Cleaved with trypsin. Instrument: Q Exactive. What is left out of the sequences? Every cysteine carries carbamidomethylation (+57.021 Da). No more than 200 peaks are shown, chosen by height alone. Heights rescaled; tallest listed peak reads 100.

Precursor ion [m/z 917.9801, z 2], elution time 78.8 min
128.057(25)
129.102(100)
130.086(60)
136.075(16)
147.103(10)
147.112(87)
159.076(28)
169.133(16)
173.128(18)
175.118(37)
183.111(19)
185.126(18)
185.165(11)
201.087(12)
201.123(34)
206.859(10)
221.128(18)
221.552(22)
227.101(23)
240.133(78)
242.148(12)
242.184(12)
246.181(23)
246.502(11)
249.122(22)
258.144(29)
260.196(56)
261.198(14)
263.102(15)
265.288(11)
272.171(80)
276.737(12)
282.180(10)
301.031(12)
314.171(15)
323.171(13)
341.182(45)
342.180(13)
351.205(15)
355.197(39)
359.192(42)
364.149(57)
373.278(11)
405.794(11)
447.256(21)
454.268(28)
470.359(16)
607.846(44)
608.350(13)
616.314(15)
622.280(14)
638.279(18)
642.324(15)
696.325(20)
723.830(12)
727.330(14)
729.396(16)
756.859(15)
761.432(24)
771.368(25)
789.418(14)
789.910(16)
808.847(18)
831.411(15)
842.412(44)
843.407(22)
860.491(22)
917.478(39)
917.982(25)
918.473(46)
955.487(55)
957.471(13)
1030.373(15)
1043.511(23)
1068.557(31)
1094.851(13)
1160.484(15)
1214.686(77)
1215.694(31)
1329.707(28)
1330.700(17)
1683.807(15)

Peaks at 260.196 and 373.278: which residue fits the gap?
Gap: 113.082 | Match: leucine or isoleucine (L/I) | Residue mass: 113.084

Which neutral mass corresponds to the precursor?
With 1.00728 as the proton mass, (m/z − 1.00728) × 2 = 1833.946 Da.

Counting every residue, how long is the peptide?
It contains 17 residues.

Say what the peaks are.
147.112  y1 +K
260.196  y2 +I
373.278  y3 +L
761.432  y7
860.491  y8 +V
1214.686  y11 +PEK
607.846  y11^2
1329.707  y12 +D
789.418  y14^2 +TF
159.076  b2 +AS
258.144  b3 +V
359.192  b4 +T
696.325  b13^2
129.102  y1-H2O
130.086  y1-NH3
242.184  y2-H2O
240.133  b3-H2O
341.182  b4-H2O
957.471  b9-H2O
917.982  precursor^2
314.171  int EAL
355.197  int PEK
364.149  int TFD
454.268  int PEKV
642.324  int PEKVGM
261.198  y2+i
608.350  y11^2+i
1215.694  y11+i
1330.700  y12+i

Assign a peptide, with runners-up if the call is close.
ASVTFDPEKVGMEALIK (confident, 99%)

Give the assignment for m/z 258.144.
Assignment for m/z 258.144: b3, i.e. the first 3 residues (ASV), charge 1+.

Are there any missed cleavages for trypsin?
Total missed: 1 (after K9).

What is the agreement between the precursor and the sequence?
That is an error of -4.9 ppm, since the calculated m/z is 917.9846.